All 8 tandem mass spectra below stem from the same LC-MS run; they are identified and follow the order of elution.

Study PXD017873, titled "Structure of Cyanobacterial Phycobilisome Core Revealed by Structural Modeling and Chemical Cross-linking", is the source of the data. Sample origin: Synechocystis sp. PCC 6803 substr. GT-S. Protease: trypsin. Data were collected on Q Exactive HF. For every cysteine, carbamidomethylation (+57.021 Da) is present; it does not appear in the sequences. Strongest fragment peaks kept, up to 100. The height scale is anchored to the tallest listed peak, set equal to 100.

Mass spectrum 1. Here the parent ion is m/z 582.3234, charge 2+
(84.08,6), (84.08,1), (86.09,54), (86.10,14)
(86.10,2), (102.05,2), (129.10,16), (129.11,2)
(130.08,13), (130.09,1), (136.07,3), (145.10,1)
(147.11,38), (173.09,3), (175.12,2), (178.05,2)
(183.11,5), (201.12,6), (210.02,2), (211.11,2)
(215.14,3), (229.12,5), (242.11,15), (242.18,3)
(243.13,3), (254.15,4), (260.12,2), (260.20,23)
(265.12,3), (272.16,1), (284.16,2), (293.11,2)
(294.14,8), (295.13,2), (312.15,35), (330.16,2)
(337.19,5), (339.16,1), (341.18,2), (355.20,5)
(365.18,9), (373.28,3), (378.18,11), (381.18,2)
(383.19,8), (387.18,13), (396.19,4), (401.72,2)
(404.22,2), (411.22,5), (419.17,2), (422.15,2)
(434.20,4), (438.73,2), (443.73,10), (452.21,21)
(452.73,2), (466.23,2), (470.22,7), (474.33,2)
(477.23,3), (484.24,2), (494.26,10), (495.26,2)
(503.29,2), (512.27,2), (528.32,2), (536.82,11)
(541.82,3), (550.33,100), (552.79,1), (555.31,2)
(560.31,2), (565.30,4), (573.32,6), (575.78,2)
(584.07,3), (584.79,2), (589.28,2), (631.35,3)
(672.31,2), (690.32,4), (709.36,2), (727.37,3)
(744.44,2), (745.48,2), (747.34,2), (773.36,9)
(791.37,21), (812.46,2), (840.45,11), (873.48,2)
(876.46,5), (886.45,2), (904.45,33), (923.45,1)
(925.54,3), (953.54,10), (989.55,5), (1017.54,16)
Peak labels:
- 147.11: y1
- 260.20: y2
- 373.28: y3
- 474.33: y4
- 745.48: y7
- 419.17: b3
- 589.28: b5
- 690.32: b6
- 791.37: b7
- 396.19: b7²⁺
- 904.45: b8
- 452.73: b8²⁺
- 1017.54: b9
- 130.08: y1-NH3
- 242.18: y2-H2O
- 672.31: b6-H2O
- 727.37: b7-CH4SO
- 773.36: b7-H2O
- 387.18: b7-H2O²⁺
- 840.45: b8-CH4SO
- 886.45: b8-H2O
- 443.73: b8-H2O²⁺
- 953.54: b9-CH4SO
- 876.46: a8
- 989.55: a9
- 550.33: prec-CH4SO²⁺
- 573.32: prec-H2O²⁺
- 254.15: AVT-H2O internal
- 272.16: AVT internal
- 84.08: immonium K-NH3
- 86.09: immonium L/I
Hits:
1. M[Oxidation]RDAVTTLIK, 0.99
Calculated monoisotopic mass: 1162.6380 Da | Bond coverage: 6 of 9
Probable co-eluting peptide: YEELQVTAGR (2+, m/z 583.30): y1 175.12, b2 293.11, y4 404.22, b3 422.15, y5 503.29, y6 631.35, y7 744.44, y8 873.48

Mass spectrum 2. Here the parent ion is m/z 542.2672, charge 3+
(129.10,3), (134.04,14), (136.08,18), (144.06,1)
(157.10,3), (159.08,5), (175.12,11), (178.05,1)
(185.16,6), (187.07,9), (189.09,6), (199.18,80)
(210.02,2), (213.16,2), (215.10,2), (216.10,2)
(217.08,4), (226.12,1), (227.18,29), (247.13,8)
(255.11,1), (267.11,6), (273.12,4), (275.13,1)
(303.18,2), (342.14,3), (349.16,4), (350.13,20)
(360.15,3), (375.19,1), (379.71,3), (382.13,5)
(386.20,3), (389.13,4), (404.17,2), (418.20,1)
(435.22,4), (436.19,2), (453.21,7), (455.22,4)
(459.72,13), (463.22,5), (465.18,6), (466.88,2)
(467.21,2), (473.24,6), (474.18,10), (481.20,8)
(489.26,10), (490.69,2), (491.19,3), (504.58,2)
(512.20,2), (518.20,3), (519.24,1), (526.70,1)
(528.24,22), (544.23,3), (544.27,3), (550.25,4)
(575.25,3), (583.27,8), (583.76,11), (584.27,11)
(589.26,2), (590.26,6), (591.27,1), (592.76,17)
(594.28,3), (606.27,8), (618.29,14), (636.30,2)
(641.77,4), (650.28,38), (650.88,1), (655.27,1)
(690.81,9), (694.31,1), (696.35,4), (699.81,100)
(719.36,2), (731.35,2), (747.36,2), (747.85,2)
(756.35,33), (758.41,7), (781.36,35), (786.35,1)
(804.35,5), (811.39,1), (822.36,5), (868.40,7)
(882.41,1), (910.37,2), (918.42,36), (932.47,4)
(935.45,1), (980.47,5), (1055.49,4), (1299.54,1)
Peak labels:
- 175.12: y1
- 303.18: y2
- 489.26: y3
- 781.36: y5
- 918.42: y6
- 459.72: y6²⁺
- 528.24: y7²⁺
- 592.76: y8²⁺
- 1299.54: y9
- 650.28: y9²⁺
- 699.81: y10²⁺
- 466.88: y10³⁺
- 756.35: y11²⁺
- 504.58: y11³⁺
- 227.18: b2
- 519.24: y7-H2O²⁺
- 583.76: y8-H2O²⁺
- 641.77: y9-NH3²⁺
- 690.81: y10-H2O²⁺
- 747.85: y11-NH3²⁺
- 199.18: a2
- 185.16: LV-CO internal
- 213.16: LV internal
- 215.10: VD internal
- 247.13: HH-CO internal
- 267.11: EH internal
- 275.13: HH internal
- 382.13: DEH internal
- 404.17: EHH internal
- 481.20: VDEH internal
- 136.08: immonium Y
- 467.21: y10³⁺ 13C
Hits:
1. LLVDEHHYEWQR, 0.99
Calculated monoisotopic mass: 1623.7794 Da | Bond coverage: 10 of 11

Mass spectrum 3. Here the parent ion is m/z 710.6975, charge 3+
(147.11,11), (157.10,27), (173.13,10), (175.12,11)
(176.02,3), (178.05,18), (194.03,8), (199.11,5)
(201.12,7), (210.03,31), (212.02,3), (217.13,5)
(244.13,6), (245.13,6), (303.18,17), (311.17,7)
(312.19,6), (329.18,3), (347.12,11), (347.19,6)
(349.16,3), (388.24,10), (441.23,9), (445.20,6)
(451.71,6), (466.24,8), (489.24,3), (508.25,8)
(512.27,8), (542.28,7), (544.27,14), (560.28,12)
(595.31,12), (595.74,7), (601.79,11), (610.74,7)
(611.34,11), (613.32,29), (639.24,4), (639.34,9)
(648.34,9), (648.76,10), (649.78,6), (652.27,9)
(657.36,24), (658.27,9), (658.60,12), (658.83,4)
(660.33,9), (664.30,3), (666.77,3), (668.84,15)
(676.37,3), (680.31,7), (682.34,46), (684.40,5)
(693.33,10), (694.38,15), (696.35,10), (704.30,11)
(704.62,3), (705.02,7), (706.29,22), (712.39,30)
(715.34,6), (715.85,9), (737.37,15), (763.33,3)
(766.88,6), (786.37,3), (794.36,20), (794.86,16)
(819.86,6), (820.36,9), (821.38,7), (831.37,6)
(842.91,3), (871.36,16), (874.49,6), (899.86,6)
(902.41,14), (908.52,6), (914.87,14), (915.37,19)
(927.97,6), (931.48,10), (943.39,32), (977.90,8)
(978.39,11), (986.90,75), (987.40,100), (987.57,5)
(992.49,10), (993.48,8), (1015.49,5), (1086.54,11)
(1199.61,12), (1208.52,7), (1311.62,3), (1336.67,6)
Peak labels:
- 147.11: y1
- 347.19: y3
- 657.36: y6
- 329.18: y6²⁺
- 931.48: y8
- 466.24: y8²⁺
- 831.37: b7
- 902.41: b8
- 451.71: b8²⁺
- 1015.49: b9
- 508.25: b9²⁺
- 1086.54: b10
- 1199.61: b11
- 1336.67: b12
- 668.84: b12²⁺
- 737.37: b13²⁺
- 842.91: b15²⁺
- 927.97: b17²⁺
- 992.49: b18²⁺
- 639.34: y6-H2O
- 660.33: b12-NH3²⁺
- 705.02: prec-NH3³⁺
Hits:
1. RDQNYPGAIAIHHPNVAEK, 0.99
Calculated monoisotopic mass: 2129.0766 Da | Bond coverage: 11 of 18

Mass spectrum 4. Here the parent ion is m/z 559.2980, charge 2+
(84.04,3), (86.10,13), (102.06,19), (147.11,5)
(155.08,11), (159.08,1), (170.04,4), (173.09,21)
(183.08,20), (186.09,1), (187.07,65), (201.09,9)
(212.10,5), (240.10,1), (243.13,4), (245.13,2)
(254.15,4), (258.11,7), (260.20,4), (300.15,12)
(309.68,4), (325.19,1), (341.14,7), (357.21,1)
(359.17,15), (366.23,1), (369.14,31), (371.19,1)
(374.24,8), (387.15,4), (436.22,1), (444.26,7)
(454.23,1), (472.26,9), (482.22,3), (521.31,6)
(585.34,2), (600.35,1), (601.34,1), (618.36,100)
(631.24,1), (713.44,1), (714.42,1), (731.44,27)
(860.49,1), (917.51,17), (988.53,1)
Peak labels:
- 147.11: y1
- 260.20: y2
- 374.24: y3
- 521.31: y4
- 618.36: y5
- 309.68: y5²⁺
- 731.44: y6
- 366.23: y6²⁺
- 860.49: y7
- 917.51: y8
- 201.09: b2
- 258.11: b3
- 387.15: b4
- 357.21: y3-NH3
- 601.34: y5-NH3
- 714.42: y6-NH3
- 183.08: b2-H2O
- 240.10: b3-H2O
- 369.14: b4-H2O
- 482.22: b5-H2O
- 102.06: a1
- 173.09: a2
- 159.08: GE-CO internal
- 187.07: GE internal
- 243.13: EL internal
- 245.13: PF internal
- 300.15: GEL internal
- 359.17: PFN internal
- 371.19: AGEL internal
- 472.26: LPFN internal
- 84.04: immonium E-H2O
- 86.10: immonium L/I
Hits:
1. EAGELPFNIK, 0.99
Calculated monoisotopic mass: 1116.5815 Da | Bond coverage: 8 of 9

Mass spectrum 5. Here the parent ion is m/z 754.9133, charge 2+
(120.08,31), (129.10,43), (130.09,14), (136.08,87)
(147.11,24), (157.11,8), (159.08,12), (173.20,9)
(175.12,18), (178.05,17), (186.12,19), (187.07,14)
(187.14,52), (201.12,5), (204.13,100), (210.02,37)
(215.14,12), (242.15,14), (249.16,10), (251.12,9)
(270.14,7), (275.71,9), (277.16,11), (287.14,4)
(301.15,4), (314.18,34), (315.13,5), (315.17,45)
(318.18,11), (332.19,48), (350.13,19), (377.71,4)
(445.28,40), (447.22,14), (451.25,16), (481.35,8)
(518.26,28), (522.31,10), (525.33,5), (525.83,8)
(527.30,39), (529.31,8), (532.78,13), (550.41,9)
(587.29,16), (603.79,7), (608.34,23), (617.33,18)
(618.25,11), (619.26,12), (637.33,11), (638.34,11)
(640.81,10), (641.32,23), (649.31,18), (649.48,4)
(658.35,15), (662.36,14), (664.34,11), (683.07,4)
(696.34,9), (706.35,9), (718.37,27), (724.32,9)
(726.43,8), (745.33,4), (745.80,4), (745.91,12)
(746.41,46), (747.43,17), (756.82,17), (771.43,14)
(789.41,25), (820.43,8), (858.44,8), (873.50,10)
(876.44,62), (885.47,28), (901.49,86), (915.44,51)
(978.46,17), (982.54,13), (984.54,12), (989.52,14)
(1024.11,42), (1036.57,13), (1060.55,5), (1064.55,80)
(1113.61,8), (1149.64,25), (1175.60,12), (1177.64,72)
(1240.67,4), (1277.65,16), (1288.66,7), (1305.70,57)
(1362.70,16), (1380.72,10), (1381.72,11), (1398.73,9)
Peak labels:
- 147.11: y1
- 204.13: y2
- 332.19: y3
- 445.28: y4
- 608.34: y5
- 982.54: y8
- 527.30: b5
- 377.71: b7²⁺
- 901.49: b8
- 451.25: b8²⁺
- 1064.55: b9
- 532.78: b9²⁺
- 1177.64: b10
- 1305.70: b11
- 129.10: y1-H2O
- 130.09: y1-NH3
- 186.12: y2-H2O
- 314.18: y3-H2O
- 315.17: y3-NH3
- 1288.66: b11-NH3
- 873.50: a8
- 1149.64: a10
- 745.91: prec-H2O²⁺
- 159.08: AD-CO internal
- 187.07: AD internal
- 242.15: LQ internal
- 249.16: YL-CO internal
- 277.16: YL internal
- 120.08: immonium F
- 136.08: immonium Y
Hits:
1. RALADNLFYLQGK, 0.99
Calculated monoisotopic mass: 1507.8147 Da | Bond coverage: 7 of 12

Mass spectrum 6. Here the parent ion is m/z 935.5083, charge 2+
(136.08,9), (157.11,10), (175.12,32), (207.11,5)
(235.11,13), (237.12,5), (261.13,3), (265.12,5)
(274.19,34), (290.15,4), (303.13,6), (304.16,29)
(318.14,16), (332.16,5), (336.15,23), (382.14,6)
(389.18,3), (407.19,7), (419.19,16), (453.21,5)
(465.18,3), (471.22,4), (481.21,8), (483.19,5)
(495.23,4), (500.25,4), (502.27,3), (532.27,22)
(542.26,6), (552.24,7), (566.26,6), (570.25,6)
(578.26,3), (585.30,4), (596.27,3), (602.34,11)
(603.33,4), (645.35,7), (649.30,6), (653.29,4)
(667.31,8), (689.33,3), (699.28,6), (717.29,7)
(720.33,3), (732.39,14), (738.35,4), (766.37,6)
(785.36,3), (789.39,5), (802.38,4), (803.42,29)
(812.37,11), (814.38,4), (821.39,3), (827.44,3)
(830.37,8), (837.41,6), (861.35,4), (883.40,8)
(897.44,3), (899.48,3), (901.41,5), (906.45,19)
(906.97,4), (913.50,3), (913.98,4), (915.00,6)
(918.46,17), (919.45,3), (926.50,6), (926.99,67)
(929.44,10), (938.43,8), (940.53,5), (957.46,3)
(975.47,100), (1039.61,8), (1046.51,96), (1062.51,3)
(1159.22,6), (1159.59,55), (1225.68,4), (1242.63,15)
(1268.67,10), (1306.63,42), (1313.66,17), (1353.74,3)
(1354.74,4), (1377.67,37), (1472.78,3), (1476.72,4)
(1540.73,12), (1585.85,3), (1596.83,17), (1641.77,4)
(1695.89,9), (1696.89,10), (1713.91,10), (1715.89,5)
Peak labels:
- 175.12: y1
- 274.19: y2
- 1268.67: y10
- 1585.85: y13
- 1713.91: y14
- 602.34: b5
- 940.53: b8
- 1039.61: b9
- 1225.68: b10
- 1353.74: b11
- 1596.83: b13
- 1695.89: b14
- 157.11: y1-H2O
- 500.25: y4-NH3
- 814.38: y6-NH3
- 1696.89: y14-NH3
- 926.50: prec-H2O²⁺
- 926.99: prec-NH3²⁺
- 1354.74: b11 13C
Hits:
1. RQLGFPQIVWQNEVR, 0.99
Calculated monoisotopic mass: 1869.0009 Da | Bond coverage: 9 of 14

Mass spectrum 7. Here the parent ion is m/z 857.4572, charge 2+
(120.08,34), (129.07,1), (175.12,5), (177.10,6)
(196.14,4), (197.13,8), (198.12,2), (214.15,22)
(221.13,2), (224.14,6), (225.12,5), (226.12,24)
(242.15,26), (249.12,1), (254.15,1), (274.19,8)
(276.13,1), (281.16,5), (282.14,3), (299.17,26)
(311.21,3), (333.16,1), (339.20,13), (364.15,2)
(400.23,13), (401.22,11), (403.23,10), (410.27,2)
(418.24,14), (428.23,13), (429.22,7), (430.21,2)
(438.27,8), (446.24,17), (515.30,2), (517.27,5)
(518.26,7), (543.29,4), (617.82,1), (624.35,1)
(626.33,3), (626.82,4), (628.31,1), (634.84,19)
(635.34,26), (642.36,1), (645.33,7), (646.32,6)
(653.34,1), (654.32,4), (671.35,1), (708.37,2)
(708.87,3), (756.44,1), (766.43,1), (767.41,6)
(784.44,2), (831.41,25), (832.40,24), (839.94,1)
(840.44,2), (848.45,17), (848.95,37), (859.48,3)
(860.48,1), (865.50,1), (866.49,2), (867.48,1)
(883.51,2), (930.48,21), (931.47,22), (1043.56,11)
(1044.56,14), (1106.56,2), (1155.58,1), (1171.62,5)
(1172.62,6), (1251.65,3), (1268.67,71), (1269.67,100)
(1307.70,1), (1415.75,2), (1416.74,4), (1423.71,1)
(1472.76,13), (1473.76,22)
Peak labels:
- 175.12: y1
- 274.19: y2
- 403.23: y3
- 517.27: y4
- 645.33: y5
- 831.41: y6
- 930.48: y7
- 1043.56: y8
- 1171.62: y9
- 1268.67: y10
- 634.84: y10²⁺
- 1415.75: y11
- 708.37: y11²⁺
- 1472.76: y12
- 242.15: b2
- 299.17: b3
- 446.24: b4
- 543.29: b5
- 671.35: b6
- 784.44: b7
- 883.51: b8
- 628.31: y5-NH3
- 1251.65: y10-NH3
- 626.33: y10-NH3²⁺
- 224.14: b2-H2O
- 225.12: b2-NH3
- 281.16: b3-H2O
- 282.14: b3-NH3
- 428.23: b4-H2O
- 429.22: b4-NH3
- 653.34: b6-H2O
- 654.32: b6-NH3
- 766.43: b7-H2O
- 767.41: b7-NH3
- 865.50: b8-H2O
- 214.15: a2
- 418.24: a4
- 515.30: a5
- 756.44: a7
- 848.45: prec-H2O²⁺
- 848.95: prec-NH3²⁺
- 226.12: PQ internal
- 339.20: PQI internal
- 438.27: PQIV internal
- 624.35: PQIVW internal
- 120.08: immonium F
- 626.82: y10-NH3²⁺ 13C
- 635.34: y10²⁺ 13C
- 708.87: y11²⁺ 13C
- 1044.56: y8 13C
- 1172.62: y9 13C
- 1269.67: y10 13C
- 1473.76: y12 13C
Hits:
1. QLGFPQIVWQNEVR, 0.99
Calculated monoisotopic mass: 1712.8998 Da | Bond coverage: 12 of 13

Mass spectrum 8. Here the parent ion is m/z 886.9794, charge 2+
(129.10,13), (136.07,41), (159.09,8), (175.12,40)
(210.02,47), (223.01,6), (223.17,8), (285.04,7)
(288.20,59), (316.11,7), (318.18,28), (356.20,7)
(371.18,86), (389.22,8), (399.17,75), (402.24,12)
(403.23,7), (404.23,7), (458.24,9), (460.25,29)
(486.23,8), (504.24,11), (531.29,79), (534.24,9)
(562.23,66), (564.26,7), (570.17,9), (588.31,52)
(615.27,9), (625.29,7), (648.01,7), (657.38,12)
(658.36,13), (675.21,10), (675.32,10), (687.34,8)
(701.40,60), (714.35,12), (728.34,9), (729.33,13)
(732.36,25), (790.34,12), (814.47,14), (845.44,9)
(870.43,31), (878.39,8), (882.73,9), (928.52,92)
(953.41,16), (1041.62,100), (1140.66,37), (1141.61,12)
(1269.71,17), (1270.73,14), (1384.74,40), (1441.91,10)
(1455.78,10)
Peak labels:
- 175.12: y1
- 288.20: y2
- 403.23: y3
- 460.25: y4
- 588.31: y5
- 701.40: y6
- 814.47: y7
- 928.52: y8
- 1041.62: y9
- 1140.66: y10
- 1269.71: y11
- 1384.74: y12
- 1455.78: y13
- 318.18: b3
- 389.22: b4
- 504.24: b5
- 732.36: b7
- 845.44: b8
- 486.23: b5-H2O
- 615.27: b6-H2O
- 714.35: b7-H2O
- 316.11: ADE internal
Hits:
1. LGFADEVLNLIQGDLR, 0.99
Calculated monoisotopic mass: 1771.9468 Da | Bond coverage: 13 of 15